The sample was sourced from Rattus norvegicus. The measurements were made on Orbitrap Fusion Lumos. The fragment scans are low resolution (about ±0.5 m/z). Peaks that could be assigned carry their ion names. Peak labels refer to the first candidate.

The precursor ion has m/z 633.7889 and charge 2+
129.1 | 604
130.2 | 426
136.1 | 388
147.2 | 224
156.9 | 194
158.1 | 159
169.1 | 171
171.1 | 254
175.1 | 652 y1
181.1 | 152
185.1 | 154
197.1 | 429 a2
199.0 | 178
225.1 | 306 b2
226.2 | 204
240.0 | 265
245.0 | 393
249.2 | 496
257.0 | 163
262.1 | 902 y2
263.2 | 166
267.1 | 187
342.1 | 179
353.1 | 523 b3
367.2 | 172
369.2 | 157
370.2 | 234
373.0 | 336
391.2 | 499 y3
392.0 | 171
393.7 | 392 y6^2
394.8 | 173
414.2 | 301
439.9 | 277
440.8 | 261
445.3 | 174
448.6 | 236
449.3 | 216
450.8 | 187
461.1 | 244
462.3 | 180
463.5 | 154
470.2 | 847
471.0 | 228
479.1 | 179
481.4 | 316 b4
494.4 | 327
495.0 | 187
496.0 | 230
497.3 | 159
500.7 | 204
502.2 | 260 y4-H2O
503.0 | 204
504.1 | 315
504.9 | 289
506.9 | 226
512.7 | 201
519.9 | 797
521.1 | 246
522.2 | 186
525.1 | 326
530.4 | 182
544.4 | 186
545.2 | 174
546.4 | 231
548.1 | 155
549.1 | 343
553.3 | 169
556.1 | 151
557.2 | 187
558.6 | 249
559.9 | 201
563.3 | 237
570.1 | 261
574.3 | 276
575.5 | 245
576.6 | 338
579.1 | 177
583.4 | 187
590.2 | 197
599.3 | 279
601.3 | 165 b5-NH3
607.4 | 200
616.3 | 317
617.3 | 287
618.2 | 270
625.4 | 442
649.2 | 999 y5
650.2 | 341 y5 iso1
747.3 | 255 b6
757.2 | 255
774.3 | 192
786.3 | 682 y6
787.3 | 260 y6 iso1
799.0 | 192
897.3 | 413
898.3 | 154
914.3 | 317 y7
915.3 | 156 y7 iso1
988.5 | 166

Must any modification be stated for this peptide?
Yes, it carries ammonia loss on the N-terminus.

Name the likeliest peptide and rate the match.
(-17.03)-QLQQHEEESR
Posterior probability: 0.99